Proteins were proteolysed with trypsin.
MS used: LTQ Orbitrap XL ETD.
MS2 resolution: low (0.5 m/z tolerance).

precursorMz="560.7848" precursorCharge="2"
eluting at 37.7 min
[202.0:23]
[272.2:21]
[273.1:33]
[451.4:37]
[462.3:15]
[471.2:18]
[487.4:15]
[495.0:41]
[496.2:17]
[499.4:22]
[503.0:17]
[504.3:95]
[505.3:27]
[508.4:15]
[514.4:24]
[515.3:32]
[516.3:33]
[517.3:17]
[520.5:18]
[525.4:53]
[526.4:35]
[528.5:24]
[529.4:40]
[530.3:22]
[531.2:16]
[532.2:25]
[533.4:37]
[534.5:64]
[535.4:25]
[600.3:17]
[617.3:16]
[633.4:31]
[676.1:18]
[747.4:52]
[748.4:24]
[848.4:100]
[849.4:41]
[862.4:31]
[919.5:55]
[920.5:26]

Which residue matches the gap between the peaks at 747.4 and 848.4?
gap=101.0; residue=threonine (T); residue mass=101.0

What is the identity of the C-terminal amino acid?
Residue: lysine (K).

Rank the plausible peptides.
- NSATNEPLFK (99%)

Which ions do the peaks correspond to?
mz,ion
202.0,b2
273.1,b3
471.2,b5-NH3
504.3,y4
505.3,y4 isotope
600.3,b6-NH3
617.3,b6
633.4,y5
747.4,y6
748.4,y6 isotope
848.4,y7
849.4,y7 isotope
919.5,y8
920.5,y8 isotope

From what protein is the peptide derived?
Uncharacterized protein (TCDM_00457, V5DTF6), residues 744 to 753.